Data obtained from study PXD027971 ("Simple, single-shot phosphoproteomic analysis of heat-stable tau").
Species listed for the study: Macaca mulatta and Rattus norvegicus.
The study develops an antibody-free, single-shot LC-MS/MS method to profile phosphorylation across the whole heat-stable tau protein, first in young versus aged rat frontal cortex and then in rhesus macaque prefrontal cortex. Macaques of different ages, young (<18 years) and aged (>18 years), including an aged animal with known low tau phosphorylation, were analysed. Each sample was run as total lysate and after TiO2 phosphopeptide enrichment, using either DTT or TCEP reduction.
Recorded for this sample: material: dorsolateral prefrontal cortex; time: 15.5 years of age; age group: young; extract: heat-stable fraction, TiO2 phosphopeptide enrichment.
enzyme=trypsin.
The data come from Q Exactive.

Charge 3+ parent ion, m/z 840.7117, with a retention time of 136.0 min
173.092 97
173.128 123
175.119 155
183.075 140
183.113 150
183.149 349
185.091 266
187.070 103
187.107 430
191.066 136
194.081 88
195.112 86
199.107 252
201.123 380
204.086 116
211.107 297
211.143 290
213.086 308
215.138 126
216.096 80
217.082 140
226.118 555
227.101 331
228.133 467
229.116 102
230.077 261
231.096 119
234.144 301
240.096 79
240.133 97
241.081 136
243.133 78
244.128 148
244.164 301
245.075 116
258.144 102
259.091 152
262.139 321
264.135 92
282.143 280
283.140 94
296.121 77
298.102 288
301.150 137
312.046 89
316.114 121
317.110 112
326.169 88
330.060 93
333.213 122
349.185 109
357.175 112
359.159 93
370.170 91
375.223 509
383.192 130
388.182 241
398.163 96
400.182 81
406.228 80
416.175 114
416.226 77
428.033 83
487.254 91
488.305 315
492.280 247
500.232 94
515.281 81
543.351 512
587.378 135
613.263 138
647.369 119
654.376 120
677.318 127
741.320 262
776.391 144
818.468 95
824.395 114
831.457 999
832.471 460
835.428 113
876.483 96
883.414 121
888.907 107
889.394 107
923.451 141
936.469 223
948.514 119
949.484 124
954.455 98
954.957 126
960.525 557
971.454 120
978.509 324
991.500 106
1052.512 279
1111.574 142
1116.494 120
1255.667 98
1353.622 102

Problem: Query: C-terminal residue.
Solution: Lysine, i.e. K.

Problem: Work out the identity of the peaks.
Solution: 262.139 (y2+ +DK), 375.223 (y3+ +I), 488.305 (y4+ +I), 587.378 (y5+ +V), 960.525 (y8+ +PFE), 1353.622 (y11+ +PES[Phospho]), 677.318 (y11++), 187.107 (b2+ +VS), 244.128 (b3+ +G), 359.159 (b4+ +D), 416.175 (b5+ +G), 515.281 (y9-H3PO4++), 1255.667 (y11-H3PO4+), 954.455 (y16-H3PO4++), 226.118 (b3-H2O+), 398.163 (b5-H2O+), 388.182 (a5+), 230.077 (internal GDG), 317.110 (internal SGDG), 954.957 (y16-H3PO4++ iso1)

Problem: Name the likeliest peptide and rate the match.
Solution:
* VSGDGVIEKDS[Phospho]PES[Phospho]PFEVIIDK - 0.99

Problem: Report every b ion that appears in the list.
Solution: b2, b3, b4 and b5.

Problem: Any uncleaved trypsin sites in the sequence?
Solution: 1 skipped, after K9.

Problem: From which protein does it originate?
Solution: Reticulon (EGK_06080, G7NCQ8, Macaca mulatta), residues 233 to 254 (shared; other genes: 1).

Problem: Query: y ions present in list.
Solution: y2, y3, y4, y5, y8 and y11.